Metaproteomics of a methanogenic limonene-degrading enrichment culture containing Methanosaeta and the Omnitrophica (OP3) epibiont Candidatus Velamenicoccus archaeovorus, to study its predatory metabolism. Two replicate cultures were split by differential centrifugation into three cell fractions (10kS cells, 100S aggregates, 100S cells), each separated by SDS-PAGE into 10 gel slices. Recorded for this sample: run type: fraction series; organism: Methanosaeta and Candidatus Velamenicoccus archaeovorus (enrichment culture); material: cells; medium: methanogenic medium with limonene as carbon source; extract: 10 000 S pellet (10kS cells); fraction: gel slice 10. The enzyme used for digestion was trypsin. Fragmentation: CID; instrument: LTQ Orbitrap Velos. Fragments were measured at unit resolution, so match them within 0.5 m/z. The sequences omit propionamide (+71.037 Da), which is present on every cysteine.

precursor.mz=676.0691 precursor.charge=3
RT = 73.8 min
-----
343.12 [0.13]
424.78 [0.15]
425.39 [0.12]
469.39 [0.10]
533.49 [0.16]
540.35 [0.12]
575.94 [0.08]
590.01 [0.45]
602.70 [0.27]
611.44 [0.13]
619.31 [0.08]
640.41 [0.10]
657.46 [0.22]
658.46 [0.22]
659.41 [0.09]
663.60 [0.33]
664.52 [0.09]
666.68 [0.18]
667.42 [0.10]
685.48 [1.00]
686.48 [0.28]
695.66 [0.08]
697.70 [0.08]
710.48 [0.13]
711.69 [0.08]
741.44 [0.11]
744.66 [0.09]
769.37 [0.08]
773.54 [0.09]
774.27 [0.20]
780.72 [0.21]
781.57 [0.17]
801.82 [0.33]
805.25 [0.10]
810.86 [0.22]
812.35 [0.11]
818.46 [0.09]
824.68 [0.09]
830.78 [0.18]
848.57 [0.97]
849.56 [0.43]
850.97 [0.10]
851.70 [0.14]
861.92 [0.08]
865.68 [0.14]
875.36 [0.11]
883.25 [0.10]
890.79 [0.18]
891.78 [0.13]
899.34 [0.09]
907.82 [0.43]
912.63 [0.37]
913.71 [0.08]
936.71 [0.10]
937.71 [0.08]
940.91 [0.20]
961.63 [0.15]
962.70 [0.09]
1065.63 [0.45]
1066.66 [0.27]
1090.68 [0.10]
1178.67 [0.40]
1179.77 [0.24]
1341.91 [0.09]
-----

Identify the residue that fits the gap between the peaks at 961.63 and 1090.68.
Gap 129.05: glutamate (E), residue mass 129.04.

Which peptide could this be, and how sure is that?
VILVGGGVGIAEIYPVASALK
Estimated probability: 99%

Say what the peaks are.
425.39 b4, 533.49 b12^2, 590.01 b13^2, 666.68 y13^2, 667.42 y7-H2O or a8, 685.48 y7, 686.48 y7 13C, 695.66 b8, 744.66 y15^2, 769.37 b16^2, 801.82 y17^2, 805.25 b17^2, 848.57 y8 or b18^2, 850.97 y18^2, 865.68 b10, 907.82 y19^2, 936.71 b11, 937.71 b11 13C, 940.91 b20^2, 961.63 y9, 962.70 y9 13C, 1065.63 b12, 1066.66 b12 13C, 1090.68 y10, 1178.67 b13, 1179.77 b13 13C, 1341.91 b14

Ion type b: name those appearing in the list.
b4, b8, b10, b11, b12, b13, b14, b16, b17 and b20.

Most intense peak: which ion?
Ion: y7. m/z: 685.48. Corresponds to the last 7 residues (PVASALK), charge 1+.

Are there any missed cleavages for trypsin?
No.